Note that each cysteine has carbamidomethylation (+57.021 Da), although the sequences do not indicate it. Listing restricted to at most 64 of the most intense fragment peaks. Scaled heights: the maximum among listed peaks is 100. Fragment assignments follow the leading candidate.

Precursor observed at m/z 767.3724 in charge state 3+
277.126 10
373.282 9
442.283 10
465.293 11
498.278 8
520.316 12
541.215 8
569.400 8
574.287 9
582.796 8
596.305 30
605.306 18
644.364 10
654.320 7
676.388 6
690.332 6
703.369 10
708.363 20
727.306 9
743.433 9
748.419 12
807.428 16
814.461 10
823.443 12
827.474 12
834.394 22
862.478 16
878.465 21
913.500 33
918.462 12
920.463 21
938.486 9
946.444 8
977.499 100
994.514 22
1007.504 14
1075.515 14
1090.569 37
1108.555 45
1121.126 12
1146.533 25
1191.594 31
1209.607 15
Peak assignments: 708.363 = y6; 807.428 = y7 +V; 878.465 = y8 +A; 1007.504 = y9 +E; 946.444 = b9; 1075.515 = b10 +E; 1146.533 = b11 +A; 644.364 = y6-CH4SO; 743.433 = y7-CH4SO; 814.461 = y8-CH4SO; 918.462 = a9
Shortlist:
1) GVTVAM(ox)ELEEAFEAVDSM(ox)LVK (probable, 90%)
Theoretical neutral mass: 2299.0964 Da
Error: -0.4 ppm
Cleavages seen: 7 of 20
Measured neutral mass: 2299.095 Da
Order not shown by the fragments: G1-E9, D16-K21
Probable co-eluting peptide: IITHPNFNGNTLDNDIM(ox)LIK, 3+, precursor 767.07. Ions: 373.282 = y3; 520.316 = y4; 823.443 = b7; 977.499 = y8; 994.514 = b9; 1108.555 = b10; 1209.607 = b11

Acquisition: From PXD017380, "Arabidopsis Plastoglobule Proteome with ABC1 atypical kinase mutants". The sample was prepared from Arabidopsis thaliana. Experimental condition: strain: Col-0; time: 2.5 weeks growth; medium: soil, 16 hour photoperiod. The digesting enzyme was trypsin. MS used: Q Exactive.